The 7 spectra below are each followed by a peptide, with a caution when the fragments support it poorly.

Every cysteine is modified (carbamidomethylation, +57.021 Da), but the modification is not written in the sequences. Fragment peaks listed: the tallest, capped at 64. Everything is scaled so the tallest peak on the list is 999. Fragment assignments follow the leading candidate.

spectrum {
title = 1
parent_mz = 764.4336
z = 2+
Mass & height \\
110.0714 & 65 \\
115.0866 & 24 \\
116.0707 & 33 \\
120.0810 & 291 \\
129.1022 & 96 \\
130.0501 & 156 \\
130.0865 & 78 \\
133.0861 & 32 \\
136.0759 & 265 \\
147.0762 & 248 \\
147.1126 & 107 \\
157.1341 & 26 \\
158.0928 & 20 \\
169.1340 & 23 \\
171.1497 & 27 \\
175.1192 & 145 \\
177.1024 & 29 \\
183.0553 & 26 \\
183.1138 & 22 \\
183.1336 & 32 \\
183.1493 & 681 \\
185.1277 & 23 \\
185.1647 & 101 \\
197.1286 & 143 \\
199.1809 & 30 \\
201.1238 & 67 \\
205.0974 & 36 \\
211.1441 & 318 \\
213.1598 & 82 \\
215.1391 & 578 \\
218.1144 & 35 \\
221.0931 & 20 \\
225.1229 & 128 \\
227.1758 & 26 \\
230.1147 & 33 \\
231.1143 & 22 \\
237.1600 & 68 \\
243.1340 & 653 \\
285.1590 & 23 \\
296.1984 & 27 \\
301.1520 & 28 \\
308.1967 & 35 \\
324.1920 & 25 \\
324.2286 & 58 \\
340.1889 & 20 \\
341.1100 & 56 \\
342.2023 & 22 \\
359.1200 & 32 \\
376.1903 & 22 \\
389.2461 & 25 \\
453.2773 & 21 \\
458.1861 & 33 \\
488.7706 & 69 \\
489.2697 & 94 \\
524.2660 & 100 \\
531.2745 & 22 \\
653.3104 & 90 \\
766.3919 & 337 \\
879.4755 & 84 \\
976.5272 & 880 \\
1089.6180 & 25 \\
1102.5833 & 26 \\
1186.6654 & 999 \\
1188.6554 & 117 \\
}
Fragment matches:
175.12  y(1)
524.27  y(4)
653.31  y(5)
766.39  y(6)
879.48  y(7)
976.53  y(8)
488.77  y(8) 2+
1089.62  y(9)
1186.67  y(10)
243.13  b(2)
342.20  b(3)
158.09  y(1)-NH3
225.12  b(2)-H2O
324.19  b(3)-H2O
215.14  a(2)
169.13  int(VP-CO)
183.15  int(PL-CO)
185.16  int(LV-CO)
197.13  int(VP)
199.18  int(IL-CO)
211.14  int(PL)
213.16  int(LV)
227.18  int(IL)
308.20  int(PLP)
324.23  int(LPI)
120.08  F immonium
Call: ELVPLPILEAMFR
Confidence in the match: 0.50
Could also be: ELVPIPILEAMFR [0.50]

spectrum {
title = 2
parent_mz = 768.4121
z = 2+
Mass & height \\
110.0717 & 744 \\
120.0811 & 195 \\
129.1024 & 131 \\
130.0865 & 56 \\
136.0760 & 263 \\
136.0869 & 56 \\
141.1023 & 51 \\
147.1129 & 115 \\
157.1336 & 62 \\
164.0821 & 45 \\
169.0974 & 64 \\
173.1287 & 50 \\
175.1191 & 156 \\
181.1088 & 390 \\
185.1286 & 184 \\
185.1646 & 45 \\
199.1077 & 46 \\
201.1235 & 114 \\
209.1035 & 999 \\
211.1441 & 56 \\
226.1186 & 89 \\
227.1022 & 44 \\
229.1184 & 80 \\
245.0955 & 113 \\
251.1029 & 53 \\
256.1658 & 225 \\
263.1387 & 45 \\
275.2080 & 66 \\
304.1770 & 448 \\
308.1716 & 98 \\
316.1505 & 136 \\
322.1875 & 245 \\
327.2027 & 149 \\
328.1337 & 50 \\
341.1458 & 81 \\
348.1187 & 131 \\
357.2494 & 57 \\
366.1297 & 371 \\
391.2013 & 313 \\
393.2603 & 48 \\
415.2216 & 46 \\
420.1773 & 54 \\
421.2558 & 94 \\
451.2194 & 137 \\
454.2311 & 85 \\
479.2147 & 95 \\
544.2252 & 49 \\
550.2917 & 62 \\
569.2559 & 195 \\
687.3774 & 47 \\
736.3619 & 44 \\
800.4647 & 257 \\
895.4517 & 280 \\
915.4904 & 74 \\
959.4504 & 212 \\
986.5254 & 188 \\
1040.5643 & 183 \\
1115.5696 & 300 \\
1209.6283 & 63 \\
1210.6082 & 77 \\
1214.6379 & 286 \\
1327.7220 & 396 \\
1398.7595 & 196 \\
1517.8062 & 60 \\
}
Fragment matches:
175.12  y(1)
687.38  y(6)
800.46  y(7)
915.49  y(8)
986.53  y(9)
1115.57  y(10)
1214.64  y(11)
1327.72  y(12)
1398.76  y(13)
209.10  b(2)
322.19  b(3)
421.26  b(4)
736.36  b(7)
304.18  b(3)-H2O
181.11  a(2)
393.26  a(4)
157.13  int(AL-CO)
185.13  int(AL)
201.12  int(VE-CO)
229.12  int(VE)
327.20  int(INV)
110.07  H immonium
Call: HALVEADINVLGER
Confidence in the match: 0.99
PTMs: none | Theoretical neutral mass: 1534.8104 Da | Intensity explained: 54%

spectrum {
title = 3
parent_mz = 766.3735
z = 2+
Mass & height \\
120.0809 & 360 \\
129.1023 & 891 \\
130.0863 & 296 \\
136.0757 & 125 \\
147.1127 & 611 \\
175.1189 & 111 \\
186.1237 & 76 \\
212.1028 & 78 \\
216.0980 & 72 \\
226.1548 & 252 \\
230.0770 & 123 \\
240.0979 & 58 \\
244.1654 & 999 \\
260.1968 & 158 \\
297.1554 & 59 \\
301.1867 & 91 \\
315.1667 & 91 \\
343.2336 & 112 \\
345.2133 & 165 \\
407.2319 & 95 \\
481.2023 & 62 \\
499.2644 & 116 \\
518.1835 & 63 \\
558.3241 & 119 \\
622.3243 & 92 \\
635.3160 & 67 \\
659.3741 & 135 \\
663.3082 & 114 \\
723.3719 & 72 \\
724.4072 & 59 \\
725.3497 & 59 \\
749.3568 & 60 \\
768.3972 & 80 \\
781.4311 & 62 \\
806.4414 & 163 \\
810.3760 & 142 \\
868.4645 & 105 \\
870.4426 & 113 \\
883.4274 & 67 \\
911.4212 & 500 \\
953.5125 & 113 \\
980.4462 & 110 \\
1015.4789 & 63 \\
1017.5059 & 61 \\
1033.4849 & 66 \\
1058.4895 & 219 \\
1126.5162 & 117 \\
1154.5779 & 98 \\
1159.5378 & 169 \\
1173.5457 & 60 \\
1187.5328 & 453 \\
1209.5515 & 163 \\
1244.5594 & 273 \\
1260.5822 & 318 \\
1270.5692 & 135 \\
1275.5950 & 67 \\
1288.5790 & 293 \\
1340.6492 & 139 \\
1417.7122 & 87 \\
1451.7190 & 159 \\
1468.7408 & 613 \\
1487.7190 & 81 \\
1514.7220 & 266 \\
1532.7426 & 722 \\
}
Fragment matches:
147.11  y(1)
244.17  y(2)
345.21  y(3)
1033.48  y(9)
230.08  b(2)
499.26  b(4)
911.42  b(8)
1058.49  b(9)
1187.53  b(10)
1288.58  b(11)
129.10  y(1)-H2O
130.09  y(1)-NH3
226.15  y(2)-H2O
1015.48  y(9)-H2O
1270.57  b(11)-H2O
315.17  a(3)
883.43  a(8)
1159.54  a(10)
1260.58  a(11)
120.08  F immonium
Call: DNLRPEGEFETPK
Confidence in the match: 0.99
PTMs: none | Theoretical neutral mass: 1530.7314 Da | Intensity explained: 52%

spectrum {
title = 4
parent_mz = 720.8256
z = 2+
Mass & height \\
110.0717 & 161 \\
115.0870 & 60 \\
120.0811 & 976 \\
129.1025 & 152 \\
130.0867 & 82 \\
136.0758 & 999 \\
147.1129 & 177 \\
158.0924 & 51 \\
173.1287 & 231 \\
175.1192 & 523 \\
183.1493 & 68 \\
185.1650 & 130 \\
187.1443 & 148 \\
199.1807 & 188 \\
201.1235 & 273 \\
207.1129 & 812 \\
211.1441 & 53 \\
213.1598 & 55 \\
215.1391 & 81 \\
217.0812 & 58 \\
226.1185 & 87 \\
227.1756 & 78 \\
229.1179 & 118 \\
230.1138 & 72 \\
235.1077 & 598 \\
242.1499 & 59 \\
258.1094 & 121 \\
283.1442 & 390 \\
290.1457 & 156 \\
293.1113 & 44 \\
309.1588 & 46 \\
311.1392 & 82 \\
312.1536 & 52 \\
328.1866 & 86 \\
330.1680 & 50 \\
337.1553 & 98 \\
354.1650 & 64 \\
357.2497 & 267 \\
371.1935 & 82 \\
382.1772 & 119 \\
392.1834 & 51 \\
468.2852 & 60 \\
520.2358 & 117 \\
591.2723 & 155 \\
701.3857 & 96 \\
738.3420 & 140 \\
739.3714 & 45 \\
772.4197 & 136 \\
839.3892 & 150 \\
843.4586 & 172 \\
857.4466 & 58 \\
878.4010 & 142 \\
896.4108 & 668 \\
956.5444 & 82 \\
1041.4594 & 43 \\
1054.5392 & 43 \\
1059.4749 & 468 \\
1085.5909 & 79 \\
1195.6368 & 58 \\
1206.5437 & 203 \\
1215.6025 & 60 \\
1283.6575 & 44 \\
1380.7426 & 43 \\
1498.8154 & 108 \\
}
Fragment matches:
175.12  y(1)
290.15  y(2)
520.24  y(4)
591.27  y(5)
738.34  y(6)
839.39  y(7)
896.41  y(8)
1059.47  y(9)
1206.54  y(10)
235.11  b(2)
382.18  b(3)
158.09  y(1)-NH3
878.40  y(8)-H2O
1041.46  y(9)-H2O
207.11  a(2)
283.14  int(YF-CO)
311.14  int(YF)
120.08  F immonium
136.08  Y immonium
Call: AYFYGTFATEDR
Confidence in the match: 0.99
PTMs: none | Theoretical neutral mass: 1439.6357 Da | Intensity explained: 61% | Protein match: Probable enoyl-CoA hydratase, mitochondrial (LOC126912494, A0A9R0E7R2) | Position in protein: 262-273

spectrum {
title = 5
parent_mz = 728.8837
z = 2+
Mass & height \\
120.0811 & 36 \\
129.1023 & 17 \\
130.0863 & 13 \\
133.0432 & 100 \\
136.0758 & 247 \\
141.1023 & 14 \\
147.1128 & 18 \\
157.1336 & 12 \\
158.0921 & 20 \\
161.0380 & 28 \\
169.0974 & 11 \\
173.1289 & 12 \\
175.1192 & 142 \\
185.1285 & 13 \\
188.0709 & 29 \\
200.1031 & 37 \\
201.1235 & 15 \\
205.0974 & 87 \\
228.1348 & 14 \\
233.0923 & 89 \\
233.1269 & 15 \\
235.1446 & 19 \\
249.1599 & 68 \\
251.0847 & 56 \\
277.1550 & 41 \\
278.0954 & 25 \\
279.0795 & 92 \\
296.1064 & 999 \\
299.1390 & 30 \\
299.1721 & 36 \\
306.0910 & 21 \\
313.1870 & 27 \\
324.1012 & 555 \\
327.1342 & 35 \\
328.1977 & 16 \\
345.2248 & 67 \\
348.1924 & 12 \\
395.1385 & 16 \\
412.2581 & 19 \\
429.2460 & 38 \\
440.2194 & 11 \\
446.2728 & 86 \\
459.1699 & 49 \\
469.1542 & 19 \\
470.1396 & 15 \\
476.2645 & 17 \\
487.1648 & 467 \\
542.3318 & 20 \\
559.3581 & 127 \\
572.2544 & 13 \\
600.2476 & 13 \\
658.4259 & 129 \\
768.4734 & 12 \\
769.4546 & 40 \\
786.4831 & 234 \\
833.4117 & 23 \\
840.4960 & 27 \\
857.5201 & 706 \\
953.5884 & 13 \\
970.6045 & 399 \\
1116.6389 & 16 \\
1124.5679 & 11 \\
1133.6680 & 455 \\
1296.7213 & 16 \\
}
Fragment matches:
175.12  y(1)
345.22  y(3)
446.27  y(4)
559.36  y(5)
658.43  y(6)
786.48  y(7)
857.52  y(8)
970.60  y(9)
1133.67  y(10)
1296.72  y(11)
324.10  b(2)
487.16  b(3)
600.25  b(4)
158.09  y(1)-NH3
328.20  y(3)-NH3
429.25  y(4)-NH3
542.33  y(5)-NH3
768.47  y(7)-H2O
769.45  y(7)-NH3
840.50  y(8)-NH3
1116.64  y(10)-NH3
306.09  b(2)-H2O
469.15  b(3)-H2O
133.04  a(1)
296.11  a(2)
459.17  a(3)
572.25  a(4)
157.13  int(IA-CO)
185.13  int(IA)
200.10  int(AQ)
228.13  int(QV)
249.16  int(YI-CO)
277.16  int(YI)
299.14  int(YY-CO)
299.17  int(AQV)
313.19  int(IAQ)
327.13  int(YY)
348.19  int(YIA)
412.26  int(IAQV)
440.22  int(YYI)
136.08  Y immonium
Call: CYYIAQVLTGLR
Confidence in the match: 0.99
PTMs: only the fixed ones | Theoretical neutral mass: 1455.7544 Da | Intensity explained: 89%

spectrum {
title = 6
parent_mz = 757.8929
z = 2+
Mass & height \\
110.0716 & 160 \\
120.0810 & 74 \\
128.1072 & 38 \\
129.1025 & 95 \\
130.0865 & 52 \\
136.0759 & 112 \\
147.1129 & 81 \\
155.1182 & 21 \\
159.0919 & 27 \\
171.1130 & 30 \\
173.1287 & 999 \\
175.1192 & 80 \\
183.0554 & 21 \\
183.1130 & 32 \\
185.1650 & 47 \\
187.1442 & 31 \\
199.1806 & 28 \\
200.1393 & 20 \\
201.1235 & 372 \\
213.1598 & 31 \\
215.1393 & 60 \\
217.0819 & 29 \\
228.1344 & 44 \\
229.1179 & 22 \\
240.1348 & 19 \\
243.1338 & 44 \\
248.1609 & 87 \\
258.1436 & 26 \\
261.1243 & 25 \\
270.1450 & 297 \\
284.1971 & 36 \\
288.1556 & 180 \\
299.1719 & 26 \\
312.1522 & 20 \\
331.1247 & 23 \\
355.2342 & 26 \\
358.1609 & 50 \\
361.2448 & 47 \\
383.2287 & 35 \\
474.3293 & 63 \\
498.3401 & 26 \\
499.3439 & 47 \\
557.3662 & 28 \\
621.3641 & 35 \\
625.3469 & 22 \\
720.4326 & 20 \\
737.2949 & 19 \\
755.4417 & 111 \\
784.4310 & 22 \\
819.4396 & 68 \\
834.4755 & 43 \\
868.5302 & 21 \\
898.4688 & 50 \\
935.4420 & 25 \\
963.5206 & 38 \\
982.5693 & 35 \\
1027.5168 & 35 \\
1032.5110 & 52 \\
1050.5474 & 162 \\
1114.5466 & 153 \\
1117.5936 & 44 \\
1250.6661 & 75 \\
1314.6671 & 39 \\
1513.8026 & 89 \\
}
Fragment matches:
147.11  y(1)
248.16  y(2)
361.24  y(3)
474.33  y(4)
621.36  y(5)
784.43  y(6)
898.47  y(7)
1027.52  y(8)
1114.55  y(9)
1314.67  y(11)
201.12  b(2)
288.16  b(3)
129.10  y(1)-H2O
130.09  y(1)-NH3
557.37  y(5)-CH4SO
720.43  y(6)-CH4SO
834.48  y(7)-CH4SO
963.52  y(8)-CH4SO
1050.55  y(9)-CH4SO
1250.67  y(11)-CH4SO
183.11  b(2)-H2O
270.15  b(3)-H2O
383.23  b(4)-H2O
173.13  a(2)
187.14  int(LT-CO)
215.14  int(LT)
217.08  int(SE)
331.12  int(SEN)
136.08  Y immonium
Call: SISISENYM[Oxidation]LLTK
Confidence in the match: 0.99
PTMs: oxidation on M9 | Theoretical neutral mass: 1513.7698 Da | Intensity explained: 69%

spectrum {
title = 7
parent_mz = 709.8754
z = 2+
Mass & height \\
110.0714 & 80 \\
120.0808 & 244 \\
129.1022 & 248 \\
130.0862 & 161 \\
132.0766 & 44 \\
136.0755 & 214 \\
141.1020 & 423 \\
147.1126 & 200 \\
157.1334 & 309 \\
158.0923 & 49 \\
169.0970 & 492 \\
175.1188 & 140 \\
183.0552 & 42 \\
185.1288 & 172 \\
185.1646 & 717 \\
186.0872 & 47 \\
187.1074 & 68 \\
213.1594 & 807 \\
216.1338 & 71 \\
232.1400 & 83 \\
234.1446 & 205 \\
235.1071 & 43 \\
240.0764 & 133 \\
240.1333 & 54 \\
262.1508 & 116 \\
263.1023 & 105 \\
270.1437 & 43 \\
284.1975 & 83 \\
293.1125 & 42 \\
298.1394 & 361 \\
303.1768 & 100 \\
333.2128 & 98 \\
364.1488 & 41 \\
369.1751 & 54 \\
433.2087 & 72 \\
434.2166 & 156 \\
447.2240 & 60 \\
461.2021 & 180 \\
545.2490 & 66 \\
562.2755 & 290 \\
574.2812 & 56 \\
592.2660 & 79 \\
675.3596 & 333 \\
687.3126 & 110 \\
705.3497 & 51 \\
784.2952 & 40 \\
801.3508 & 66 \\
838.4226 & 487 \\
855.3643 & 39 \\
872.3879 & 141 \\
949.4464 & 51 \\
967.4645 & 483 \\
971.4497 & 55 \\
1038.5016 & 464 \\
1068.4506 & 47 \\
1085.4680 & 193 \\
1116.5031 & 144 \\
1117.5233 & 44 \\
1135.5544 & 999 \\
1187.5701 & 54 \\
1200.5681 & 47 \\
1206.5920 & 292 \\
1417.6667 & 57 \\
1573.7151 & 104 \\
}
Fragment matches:
175.12  y(1)
232.14  y(2)
303.18  y(3)
434.22  y(4)
562.28  y(5)
675.36  y(6)
838.42  y(7)
967.46  y(8)
1038.50  y(9)
1135.55  y(10)
1206.59  y(11)
213.16  b(2)
284.20  b(3)
158.09  y(1)-NH3
545.25  y(5)-NH3
949.45  y(8)-H2O
185.16  a(2)
141.10  int(AP-CO)
157.13  int(LA-CO)
169.10  int(AP)
185.13  int(LA)
240.13  int(APA)
293.11  int(EY)
298.14  int(PAE)
364.15  int(AEY)
369.18  int(APAE)
461.20  int(PAEY)
136.08  Y immonium
Call: VLAPAEYIQMAGR
Confidence in the match: 0.99
PTMs: none | Theoretical neutral mass: 1417.7388 Da | Intensity explained: 70%

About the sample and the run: Species listed for the study: Spodoptera frugiperda and Trichoplusia ni. Proteins were proteolysed with trypsin. Charge deconvolution was applied to those fragments whose charge was readable.